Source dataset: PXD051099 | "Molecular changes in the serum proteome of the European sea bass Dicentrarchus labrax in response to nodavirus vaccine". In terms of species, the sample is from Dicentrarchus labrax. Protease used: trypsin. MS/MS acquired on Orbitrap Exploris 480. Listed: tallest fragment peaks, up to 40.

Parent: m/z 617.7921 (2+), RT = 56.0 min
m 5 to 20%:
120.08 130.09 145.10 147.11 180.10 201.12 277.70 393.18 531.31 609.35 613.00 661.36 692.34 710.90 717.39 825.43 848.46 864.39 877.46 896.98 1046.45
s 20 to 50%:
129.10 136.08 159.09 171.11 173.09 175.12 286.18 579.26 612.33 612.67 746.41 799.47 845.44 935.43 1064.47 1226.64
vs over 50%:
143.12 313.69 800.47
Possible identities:
  AVEAGDIWMDK (very strong)
Molecular formula: C54H83N13O18S | Theoretical neutral mass: 1233.5700 Da | Error: -0.3 ppm | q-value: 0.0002 | Protein: Vitellogenin domain-containing protein (pum2, A0A8C4GTF6) | Position in protein: 1162-1172 | Species: Dicentrarchus labrax | Precursor neutral mass: 1233.570 Da
Matched peaks:
m/z 147.11: y1
m/z 393.18: y3
m/z 579.26: y4
m/z 692.34: y5
m/z 864.39: y7
m/z 935.43: y8
m/z 1064.47: y9
m/z 171.11: b2
m/z 129.10: y1-H2O
m/z 130.09: y1-NH3
m/z 1046.45: y9-H2O
m/z 143.12: a2
m/z 159.09: Imm-W
Looks chimeric with: RVVRDPNGIGAWVAWR, charge 3, m/z 618.01; its peaks: y1 175.12, y4 531.31, y5 717.39, y7 845.44, y11 1226.64